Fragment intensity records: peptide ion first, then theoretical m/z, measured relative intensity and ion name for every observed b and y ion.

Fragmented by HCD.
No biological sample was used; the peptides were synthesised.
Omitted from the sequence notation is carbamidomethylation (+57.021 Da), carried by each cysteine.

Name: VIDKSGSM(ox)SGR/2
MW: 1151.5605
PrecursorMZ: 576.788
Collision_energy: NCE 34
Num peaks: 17
175.119 380 y1+
213.160 270 b2+
232.140 30 y2+
319.172 30 y3+
328.187 140 b3+
413.198 400 y8++
456.282 40 b4+
466.208 30 y4+
470.711 559 y9++
527.253 340 y10++
543.314 140 b5+
553.240 80 y5+
610.261 390 y6+
687.367 70 b7+
697.293 999 y7+
825.388 220 y8+
940.415 689 y9+

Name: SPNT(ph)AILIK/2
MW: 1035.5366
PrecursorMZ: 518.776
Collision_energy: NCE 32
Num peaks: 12
147.113 909 y1+
185.092 280 b2+
260.197 430 y2+
299.135 40 b3+
373.281 330 y3+
475.260 999 y8++
486.365 140 y4+
551.186 90 b5+
557.402 270 y5+
664.270 160 b6+
738.416 50 y6+
852.459 220 y7+

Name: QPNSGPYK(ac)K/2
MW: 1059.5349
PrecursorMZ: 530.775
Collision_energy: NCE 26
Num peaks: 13
147.113 609 y1+
226.119 20 b2+
317.218 430 y2+
361.198 30 y6++
418.219 150 y7++
466.745 200 y8++
480.282 160 y3+
577.334 759 y4+
634.356 999 y5+
721.388 420 y6+
744.331 90 b7+
835.431 400 y7+
914.437 40 b8+

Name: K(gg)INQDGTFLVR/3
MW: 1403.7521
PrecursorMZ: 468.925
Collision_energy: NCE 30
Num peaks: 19
175.119 330 y1+
235.640 60 b3++
267.674 70 y4++
274.187 480 y2+
299.669 50 b4++
318.197 30 y5++
356.229 210 b2+
357.182 30 b5++
387.271 939 y3+
436.217 20 b7++
470.272 190 b3+
534.340 999 y4+
598.331 90 b4+
635.388 230 y5+
692.409 440 y6+
713.358 60 b5+
770.379 70 b6+
807.436 140 y7+
871.427 50 b7+

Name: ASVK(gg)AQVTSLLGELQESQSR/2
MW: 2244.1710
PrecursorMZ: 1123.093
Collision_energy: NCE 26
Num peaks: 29
175.119 80 y1+
262.151 80 y2+
477.242 120 y4+
500.283 300 b4+
571.320 180 b5+
606.284 90 y5+
699.378 240 b6+
734.343 220 y6+
798.447 509 b7+
847.427 240 y7+
899.495 200 b8+
976.469 80 y8+
986.527 190 b9+
994.524 370 y17++
1033.491 999 y9+
1044.058 150 y18++
1099.611 270 b10+
1146.575 529 y10+
1212.695 509 b11+
1259.659 160 y11+
1269.716 80 b12+
1346.691 330 y12+
1398.759 130 b13+
1447.739 609 y13+
1511.843 130 b14+
1546.807 280 y14+
1674.866 180 y15+
1745.903 240 y16+
1768.944 100 b16+

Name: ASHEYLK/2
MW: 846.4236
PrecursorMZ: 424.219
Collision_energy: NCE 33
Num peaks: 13
147.113 999 y1+
159.076 110 b2+
260.197 230 y2+
296.135 230 b3+
345.184 689 y5++
388.701 470 y6++
423.260 210 y3+
425.178 529 b4+
552.303 320 y4+
588.241 390 b5+
689.362 180 y5+
701.325 40 b6+
776.394 110 y6+

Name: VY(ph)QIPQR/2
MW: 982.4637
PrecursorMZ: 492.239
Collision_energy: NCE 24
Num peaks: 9
175.119 50 y1+
303.178 30 y2+
343.105 250 b2+
400.230 999 y3+
471.164 619 b3+
513.314 160 y4+
584.248 210 b4+
641.373 280 y5+
884.403 170 y6+

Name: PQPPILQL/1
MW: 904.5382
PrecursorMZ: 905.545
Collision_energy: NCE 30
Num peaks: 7
226.119 70 b2+
373.245 10 y3+
533.308 20 b5+
583.381 40 y5+
646.392 30 b6+
680.434 999 y6+
774.451 20 b7+